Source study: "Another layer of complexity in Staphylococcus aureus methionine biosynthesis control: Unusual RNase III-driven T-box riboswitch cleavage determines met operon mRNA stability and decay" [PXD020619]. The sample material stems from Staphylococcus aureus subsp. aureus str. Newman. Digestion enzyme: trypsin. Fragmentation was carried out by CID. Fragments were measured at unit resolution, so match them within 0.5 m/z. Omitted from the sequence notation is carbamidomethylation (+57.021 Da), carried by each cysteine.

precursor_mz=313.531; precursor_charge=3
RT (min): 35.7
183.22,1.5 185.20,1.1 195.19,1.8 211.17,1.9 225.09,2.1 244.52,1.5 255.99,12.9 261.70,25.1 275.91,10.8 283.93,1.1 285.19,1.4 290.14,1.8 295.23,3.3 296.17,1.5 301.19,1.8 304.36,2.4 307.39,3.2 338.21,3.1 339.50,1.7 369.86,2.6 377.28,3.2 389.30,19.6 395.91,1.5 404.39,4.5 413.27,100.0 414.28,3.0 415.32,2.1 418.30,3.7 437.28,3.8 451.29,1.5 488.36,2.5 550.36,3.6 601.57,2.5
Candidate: ISHLVLTR
Match confidence: low, 50%
Lower-ranked matches: ISHIVLTR (low, 50%)
Precursor neutral mass: 937.571 Da
Interpreted peaks, assuming the first: {"y3": 389.30, "y4": 488.36, "y5": 601.57, "y6^2": 369.86, "y7^2": 413.27, "b3": 338.21, "b4": 451.29, "b5": 550.36, "b5^2 or y7^3": 275.91}